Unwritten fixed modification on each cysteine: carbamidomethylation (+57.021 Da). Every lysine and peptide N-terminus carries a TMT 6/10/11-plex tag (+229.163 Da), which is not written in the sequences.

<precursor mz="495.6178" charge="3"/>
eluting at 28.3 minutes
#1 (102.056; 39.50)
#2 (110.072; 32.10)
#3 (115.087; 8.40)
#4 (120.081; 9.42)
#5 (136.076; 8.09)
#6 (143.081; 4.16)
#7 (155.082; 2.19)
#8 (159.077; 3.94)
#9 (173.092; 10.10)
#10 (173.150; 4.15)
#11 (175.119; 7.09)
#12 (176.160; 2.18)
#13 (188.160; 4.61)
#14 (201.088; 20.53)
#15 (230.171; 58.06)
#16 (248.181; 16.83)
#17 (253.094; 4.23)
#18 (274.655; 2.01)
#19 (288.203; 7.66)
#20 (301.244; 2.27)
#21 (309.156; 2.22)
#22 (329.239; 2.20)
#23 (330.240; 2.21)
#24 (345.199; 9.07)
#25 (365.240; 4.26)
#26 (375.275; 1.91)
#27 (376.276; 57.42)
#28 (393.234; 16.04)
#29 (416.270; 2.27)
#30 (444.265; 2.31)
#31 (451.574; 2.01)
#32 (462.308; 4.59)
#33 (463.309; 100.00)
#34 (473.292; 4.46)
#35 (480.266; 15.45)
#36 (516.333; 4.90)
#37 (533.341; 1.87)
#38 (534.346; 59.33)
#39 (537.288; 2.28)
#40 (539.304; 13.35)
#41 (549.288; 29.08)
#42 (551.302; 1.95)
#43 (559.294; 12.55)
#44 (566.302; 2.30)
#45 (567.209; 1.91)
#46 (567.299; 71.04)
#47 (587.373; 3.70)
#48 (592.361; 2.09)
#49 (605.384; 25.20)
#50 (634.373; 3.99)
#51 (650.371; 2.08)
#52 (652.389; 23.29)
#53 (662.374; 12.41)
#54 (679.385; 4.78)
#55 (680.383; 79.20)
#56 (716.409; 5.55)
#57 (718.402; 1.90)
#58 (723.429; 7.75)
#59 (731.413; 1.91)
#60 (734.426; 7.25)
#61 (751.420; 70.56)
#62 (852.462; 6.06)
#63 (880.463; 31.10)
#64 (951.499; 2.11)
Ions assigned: 102.056 (immonium E); 115.087 (AA-CO internal); 136.076 (immonium Y); 143.081 (AA internal); 159.077 (AS internal); 173.092 (AE-CO internal); 201.088 (AE internal); 230.171 (tag ion); 365.240 (a1); 376.276 (y1); 393.234 (b1); 463.309 (y2); 480.266 (b2); 516.333 (y3-H2O); 534.346 (y3); 539.304 (a3); 549.288 (b3-H2O); 567.299 (b3); 587.373 (y4-H2O); 605.384 (y4); 652.389 (a4); 662.374 (b4-H2O); 680.383 (b4); 716.409 (y5-H2O); 723.429 (a5); 734.426 (y5); 751.420 (b5); 852.462 (a6); 880.463 (b6); 951.499 (b7)
Peptide call: YSSLAEAASK
Assignment confidence: 99%
Other candidates: none found
Elemental formula: C60[13C]8H111N13[15N]2O21
Precursor error: +1.9 ppm
Explained intensity: 83%
Cleavages seen: 9 of 9
Species: Homo sapiens
Stretches of unproven order: none

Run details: Sample organism: Homo sapiens. Synovial tissue lysed in SDT buffer (SDS, Tris, DTT), trypsin digestion, TMT labelling, high pH reversed-phase fractionation into fractions, LC-MS/MS on Q Exactive. Proteolysis: trypsin. How were the spectra acquired? On Q Exactive, using HCD.